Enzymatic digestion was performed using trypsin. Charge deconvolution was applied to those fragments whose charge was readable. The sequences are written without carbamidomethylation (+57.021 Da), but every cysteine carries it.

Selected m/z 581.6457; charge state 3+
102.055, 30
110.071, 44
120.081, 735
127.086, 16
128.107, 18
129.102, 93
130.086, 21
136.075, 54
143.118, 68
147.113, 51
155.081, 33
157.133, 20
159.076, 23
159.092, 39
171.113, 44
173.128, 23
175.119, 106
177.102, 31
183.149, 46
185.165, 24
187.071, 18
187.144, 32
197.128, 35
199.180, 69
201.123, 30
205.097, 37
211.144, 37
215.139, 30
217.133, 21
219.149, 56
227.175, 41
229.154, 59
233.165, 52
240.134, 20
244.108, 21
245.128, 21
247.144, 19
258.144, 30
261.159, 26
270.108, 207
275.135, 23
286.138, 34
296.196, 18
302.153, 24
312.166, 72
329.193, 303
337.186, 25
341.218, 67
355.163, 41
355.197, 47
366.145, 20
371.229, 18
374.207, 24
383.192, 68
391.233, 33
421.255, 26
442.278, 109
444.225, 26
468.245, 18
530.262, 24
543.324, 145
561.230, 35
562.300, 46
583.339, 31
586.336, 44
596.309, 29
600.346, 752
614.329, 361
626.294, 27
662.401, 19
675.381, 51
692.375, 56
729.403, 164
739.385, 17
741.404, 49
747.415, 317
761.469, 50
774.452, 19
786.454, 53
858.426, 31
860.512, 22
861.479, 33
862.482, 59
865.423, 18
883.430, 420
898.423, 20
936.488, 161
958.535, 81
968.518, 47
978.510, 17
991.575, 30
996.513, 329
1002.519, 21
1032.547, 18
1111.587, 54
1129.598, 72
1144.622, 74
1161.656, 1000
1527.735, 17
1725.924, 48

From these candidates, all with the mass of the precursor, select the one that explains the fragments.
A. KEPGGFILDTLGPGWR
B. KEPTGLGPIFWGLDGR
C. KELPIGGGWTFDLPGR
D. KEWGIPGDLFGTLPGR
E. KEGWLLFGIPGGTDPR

The answer is D. Number of matched b and y ions: 4 for A, 3 for B, 5 for C, 14 for D and 4 for E.

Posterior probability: 0.99
Assigned peaks: imm E 102.055 | imm F 120.081 | int PG-CO 127.086 | int GI-CO 143.118 | int PG 155.081 | int GT 159.076 | imm W 159.092 | int GI 171.113 | y1 175.119 | int FG-CO 177.102 | int IP-CO 183.149 | int TL-CO 187.144 | int TL-H2O 197.128 | int FG 205.097 | int IP 211.144 | int TL 215.139 | int LF-CO 233.165 | b2-H2O 240.134 | int WG 244.108 | b2 258.144 | int LF 261.159 | int PGD 270.108 | int GDL 286.138 | y3-NH3 312.166 | y3 329.193 | y7²⁺ 374.207 | int IPGD 383.192 | y4 442.278 | b3 444.225 | int PGDLF 530.262 | y5 543.324 | a5 586.336 | y6 600.346 | b5 614.329 | y7-H2O 729.403 | y7 747.415 | b8-H2O 865.423 | b8 883.430 | a9 968.518 | b9-H2O 978.510 | b9 996.513 | y10 1032.547 | y11-H2O 1111.587 | y11 1129.598